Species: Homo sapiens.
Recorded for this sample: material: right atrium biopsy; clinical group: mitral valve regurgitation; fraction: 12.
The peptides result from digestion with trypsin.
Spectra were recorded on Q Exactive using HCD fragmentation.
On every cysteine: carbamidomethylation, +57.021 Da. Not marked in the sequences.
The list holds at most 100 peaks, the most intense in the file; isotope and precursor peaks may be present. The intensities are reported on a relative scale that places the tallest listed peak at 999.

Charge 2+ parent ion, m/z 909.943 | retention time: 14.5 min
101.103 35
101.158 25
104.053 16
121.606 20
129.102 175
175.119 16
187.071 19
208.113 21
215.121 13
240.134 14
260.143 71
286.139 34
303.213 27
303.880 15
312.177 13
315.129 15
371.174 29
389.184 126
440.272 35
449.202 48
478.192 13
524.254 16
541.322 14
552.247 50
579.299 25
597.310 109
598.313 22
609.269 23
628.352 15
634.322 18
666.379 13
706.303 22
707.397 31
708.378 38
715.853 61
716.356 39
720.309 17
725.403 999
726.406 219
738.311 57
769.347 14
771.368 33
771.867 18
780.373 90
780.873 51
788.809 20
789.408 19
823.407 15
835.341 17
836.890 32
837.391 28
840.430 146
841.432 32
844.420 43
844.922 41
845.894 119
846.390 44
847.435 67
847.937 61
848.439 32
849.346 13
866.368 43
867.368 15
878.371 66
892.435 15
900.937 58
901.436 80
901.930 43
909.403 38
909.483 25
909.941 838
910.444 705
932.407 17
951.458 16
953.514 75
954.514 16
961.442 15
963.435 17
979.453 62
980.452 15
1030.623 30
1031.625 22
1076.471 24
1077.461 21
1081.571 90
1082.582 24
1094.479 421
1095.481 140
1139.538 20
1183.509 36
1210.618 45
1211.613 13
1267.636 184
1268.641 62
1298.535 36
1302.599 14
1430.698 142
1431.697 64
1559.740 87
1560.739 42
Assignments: 303.213 = y2; 440.272 = y3; 541.322 = y4; 628.352 = y5; 725.403 = y6; 840.430 = y7; 953.514 = y8; 1081.571 = y9; 1210.618 = y10; 1267.636 = y11; 634.322 = y11++; 1430.698 = y12; 715.853 = y12++; 1559.740 = y13; 780.373 = y13++; 844.420 = y14++; 260.143 = b2; 389.184 = b3; 552.247 = b4; 609.269 = b5; 738.311 = b6; 866.368 = b7; 979.453 = b8; 1094.479 = b9; 836.890 = b14++; 129.102 = y1-H2O; 707.397 = y6-H2O; 708.378 = y6-NH3; 823.407 = y7-NH3; 771.368 = y13-H2O++; 371.174 = b3-H2O; 849.346 = b7-NH3; 961.442 = b8-H2O; 1076.471 = b9-H2O; 1077.461 = b9-NH3; 524.254 = a4; 951.458 = a8; 900.937 = precursor-H2O++; 901.436 = precursor-NH3++; 909.941 = precursor++; 187.071 = int. GE; 286.139 = int. PST; 315.129 = int. GEQ; 478.192 = int. YGEQ; 579.299 = int. PSTHR; 104.053 = immonium M; 716.356 = y12++ iso1; 726.406 = y6 iso1; 771.867 = y13-H2O++ iso1; 780.873 = y13++ iso1; 837.391 = b14++ iso1; 841.432 = y7 iso1; 844.922 = y14++ iso1; 867.368 = b7 iso1; 901.930 = precursor-NH3++ iso1; 910.444 = precursor++ iso1; 954.514 = y8 iso1; 980.452 = b8 iso1; 1082.582 = y9 iso1; 1095.481 = b9 iso1; 1211.613 = y10 iso1; 1268.641 = y11 iso1; 1431.697 = y12 iso1; 1560.739 = y13 iso1
Hits:
1) MKEYGEQIDPSTHRK (firm)
Mods: none
Chemical formula: C77H123N23O26S
Calculated monoisotopic mass: 1817.8730 Da
Cleavages seen: 14 of 14
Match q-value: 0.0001
Protein match: Protein canopy homolog 2 (CNPY2, Q9Y2B0)
Location: 89-103
Neutral mass: 1817.871 Da
Stretches of unproven order: none